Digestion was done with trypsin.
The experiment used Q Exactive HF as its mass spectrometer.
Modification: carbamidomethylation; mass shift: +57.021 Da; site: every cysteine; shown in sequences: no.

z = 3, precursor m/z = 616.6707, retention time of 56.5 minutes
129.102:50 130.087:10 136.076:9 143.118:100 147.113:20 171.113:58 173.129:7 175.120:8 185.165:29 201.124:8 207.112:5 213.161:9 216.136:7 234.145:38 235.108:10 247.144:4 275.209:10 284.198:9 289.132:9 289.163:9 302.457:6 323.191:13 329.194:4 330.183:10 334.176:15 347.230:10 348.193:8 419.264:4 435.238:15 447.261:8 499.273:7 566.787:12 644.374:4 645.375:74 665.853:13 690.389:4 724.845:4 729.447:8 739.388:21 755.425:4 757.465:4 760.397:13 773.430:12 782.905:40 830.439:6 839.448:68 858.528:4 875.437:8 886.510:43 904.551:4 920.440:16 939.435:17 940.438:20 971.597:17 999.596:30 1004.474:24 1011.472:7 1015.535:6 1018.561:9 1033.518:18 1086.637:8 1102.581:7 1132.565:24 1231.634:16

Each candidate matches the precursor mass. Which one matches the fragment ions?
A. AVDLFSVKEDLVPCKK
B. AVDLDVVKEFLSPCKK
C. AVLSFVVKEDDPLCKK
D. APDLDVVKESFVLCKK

Candidate C. Per candidate, the matched b and y ions number 5 for A, 5 for B, 17 for C and 3 for D.

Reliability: high
Fragment matches:
- y1-H2O, 129.102
- y1-NH3, 130.087
- a2, 143.118
- y1, 147.113
- b2, 171.113
- internal LS-CO, 173.129
- internal VL-CO, 185.165
- internal LS, 201.124
- internal SF-CO, 207.112
- internal VL, 213.161
- internal SF, 235.108
- internal FV, 247.144
- y2, 275.209
- b3, 284.198
- internal CK, 289.132
- y5++, 323.191
- internal LSF-H2O, 330.183
- internal SFV, 334.176
- internal LSF, 348.193
- y3, 435.238
- internal VLSF, 447.261
- internal PLCK, 499.273
- y9++, 566.787
- y5, 645.375
- y11++, 665.853
- y12++, 739.388
- y6, 760.397
- y13++, 782.905
- y14-H2O++, 830.439
- y14++, 839.448
- y7, 875.437
- y8, 1004.474
- y9, 1132.565
- y10, 1231.634